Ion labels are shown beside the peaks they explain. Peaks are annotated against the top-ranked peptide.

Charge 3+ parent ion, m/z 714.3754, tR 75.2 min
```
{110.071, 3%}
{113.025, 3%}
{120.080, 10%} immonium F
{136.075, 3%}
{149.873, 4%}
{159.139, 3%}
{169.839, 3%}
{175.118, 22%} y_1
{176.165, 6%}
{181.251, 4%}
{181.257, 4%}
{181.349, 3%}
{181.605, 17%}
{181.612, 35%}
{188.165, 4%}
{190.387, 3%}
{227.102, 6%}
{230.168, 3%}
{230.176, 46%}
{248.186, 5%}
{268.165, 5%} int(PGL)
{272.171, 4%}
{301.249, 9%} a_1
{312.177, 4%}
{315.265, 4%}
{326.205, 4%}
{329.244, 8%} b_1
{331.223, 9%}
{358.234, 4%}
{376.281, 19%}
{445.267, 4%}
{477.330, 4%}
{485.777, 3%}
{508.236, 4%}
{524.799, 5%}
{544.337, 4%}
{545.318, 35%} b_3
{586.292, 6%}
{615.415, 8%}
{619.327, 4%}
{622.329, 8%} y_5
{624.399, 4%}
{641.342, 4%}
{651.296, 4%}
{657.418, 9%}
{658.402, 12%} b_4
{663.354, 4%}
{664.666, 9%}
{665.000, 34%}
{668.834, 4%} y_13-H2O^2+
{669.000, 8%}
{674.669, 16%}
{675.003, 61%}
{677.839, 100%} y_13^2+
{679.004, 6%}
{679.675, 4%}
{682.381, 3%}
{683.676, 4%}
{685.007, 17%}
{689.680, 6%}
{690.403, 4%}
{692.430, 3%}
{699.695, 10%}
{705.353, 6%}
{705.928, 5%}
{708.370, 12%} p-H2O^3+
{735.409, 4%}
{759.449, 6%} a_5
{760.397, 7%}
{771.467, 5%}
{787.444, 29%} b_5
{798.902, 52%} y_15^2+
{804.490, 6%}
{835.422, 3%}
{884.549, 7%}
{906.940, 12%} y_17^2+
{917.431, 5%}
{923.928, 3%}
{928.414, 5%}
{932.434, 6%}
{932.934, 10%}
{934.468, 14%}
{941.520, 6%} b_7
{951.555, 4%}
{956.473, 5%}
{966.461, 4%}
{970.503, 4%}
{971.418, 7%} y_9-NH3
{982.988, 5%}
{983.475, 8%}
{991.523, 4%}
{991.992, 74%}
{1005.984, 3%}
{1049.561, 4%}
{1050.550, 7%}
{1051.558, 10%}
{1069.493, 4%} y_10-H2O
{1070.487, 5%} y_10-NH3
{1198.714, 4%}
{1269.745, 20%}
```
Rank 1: (tmt)-VTDIEPGLVGGTEFSNVR with a sodium ion in place of a proton (+21.982 Da) (unlocalised)
Match confidence: very low
Could also be: none
Observed mass: 2140.104 Da

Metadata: The material is from Escherichia coli. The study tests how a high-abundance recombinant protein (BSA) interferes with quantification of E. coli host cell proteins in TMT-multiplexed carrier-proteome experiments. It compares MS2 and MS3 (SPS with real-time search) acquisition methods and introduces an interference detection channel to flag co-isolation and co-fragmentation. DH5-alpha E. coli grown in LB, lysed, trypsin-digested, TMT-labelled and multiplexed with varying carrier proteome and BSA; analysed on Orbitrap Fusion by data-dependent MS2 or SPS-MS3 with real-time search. The proteins had been digested by trypsin. The instrument in this experiment was Orbitrap Fusion; ions were fragmented by HCD.